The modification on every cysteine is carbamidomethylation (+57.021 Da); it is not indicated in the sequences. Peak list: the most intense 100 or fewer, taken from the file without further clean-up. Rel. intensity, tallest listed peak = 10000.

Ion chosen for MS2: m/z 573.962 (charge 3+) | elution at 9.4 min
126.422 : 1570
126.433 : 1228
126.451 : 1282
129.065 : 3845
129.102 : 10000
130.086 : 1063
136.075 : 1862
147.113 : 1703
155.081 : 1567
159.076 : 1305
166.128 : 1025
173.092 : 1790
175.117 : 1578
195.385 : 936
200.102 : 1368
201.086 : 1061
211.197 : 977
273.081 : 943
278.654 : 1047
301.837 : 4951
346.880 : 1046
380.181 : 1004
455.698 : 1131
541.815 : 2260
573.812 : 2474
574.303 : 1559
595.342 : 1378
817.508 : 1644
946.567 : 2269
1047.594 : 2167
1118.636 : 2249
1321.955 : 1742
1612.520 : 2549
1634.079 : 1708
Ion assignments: 129.07: b2 | 129.10: y1-H2O | 130.09: y1-NH3 | 147.11: y1 | 200.10: b3 | 595.34: y11 2+ | 817.51: y7 | 946.57: y8 | 1047.59: y9 | 1118.64: y10
Peptide call: AGAEDSAATEVDVTKKK
Confidence: 0.99
Lower-ranked matches: none in contention
PTMs: none
Theoretical neutral mass: 1718.8687 Da
Bonds covered: 8 of 16
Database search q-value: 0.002
Source protein: Large ribosomal subunit protein uL3 (SMACR_04198, A0A8S8ZHN6)
Protein positions: 289-305
Neutral mass: 1718.864 Da

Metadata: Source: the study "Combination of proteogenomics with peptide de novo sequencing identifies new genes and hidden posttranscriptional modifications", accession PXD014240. Biological source: Sordaria macrospora. The sample: strain: R19027 (wild type); genotype: wild type; genome: PRJNA391581; material: mycelium; time: 7 days; medium: BMM liquid medium; method: trypsin digestion, pH 8. For digestion, trypsin was used.